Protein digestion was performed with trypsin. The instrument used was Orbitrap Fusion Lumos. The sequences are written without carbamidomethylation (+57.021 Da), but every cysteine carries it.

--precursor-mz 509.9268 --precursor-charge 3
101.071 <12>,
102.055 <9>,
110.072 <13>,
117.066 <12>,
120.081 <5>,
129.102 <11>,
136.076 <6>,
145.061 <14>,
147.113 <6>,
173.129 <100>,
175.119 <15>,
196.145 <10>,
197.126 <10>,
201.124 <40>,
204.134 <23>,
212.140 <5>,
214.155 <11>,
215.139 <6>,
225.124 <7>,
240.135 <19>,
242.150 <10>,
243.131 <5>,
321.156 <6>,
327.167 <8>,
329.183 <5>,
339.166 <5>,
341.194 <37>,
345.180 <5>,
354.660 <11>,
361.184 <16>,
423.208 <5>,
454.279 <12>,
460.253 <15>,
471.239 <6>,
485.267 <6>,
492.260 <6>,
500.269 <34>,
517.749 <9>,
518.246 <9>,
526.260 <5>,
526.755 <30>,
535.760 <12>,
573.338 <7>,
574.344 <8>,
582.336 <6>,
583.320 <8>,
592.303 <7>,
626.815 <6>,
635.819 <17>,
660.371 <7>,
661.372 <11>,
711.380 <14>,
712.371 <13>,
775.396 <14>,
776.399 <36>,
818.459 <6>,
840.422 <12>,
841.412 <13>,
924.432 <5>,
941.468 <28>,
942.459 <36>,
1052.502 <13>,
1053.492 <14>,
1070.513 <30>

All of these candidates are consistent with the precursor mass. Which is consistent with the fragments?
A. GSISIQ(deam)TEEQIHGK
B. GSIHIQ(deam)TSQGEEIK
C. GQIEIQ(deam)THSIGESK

A; GSISIQ(deam)TEEQIHGK.

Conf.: highly likely
Next best: GSISIQTEEQ(deam)IHGK [less likely]
Fragment matches, taking the likeliest candidate:
| m/z | ion |
|---|---|
| 101.071 | imm. Q |
| 102.055 | imm. E |
| 110.072 | imm. H |
| 117.066 | a2 |
| 129.102 | y1-18 |
| 145.061 | b2 |
| 147.113 | y1 |
| 204.134 | y2 |
| 240.135 | b3-18 |
| 327.167 | b4-18 |
| 341.194 | y3 |
| 345.180 | b4 |
| 454.279 | y4 |
| 471.239 | y8^2 |
| 526.755 | y9-18^2 |
| 535.760 | y9^2 |
| 582.336 | y5 |
| 592.303 | y10^2 |
| 626.815 | y11-18^2 |
| 635.819 | y11^2 |
| 711.380 | y6 |
| 840.422 | y7 |
| 941.468 | y8 |
| 1052.502 | y9-18 |
| 1053.492 | y9-17 |
| 1070.513 | y9 |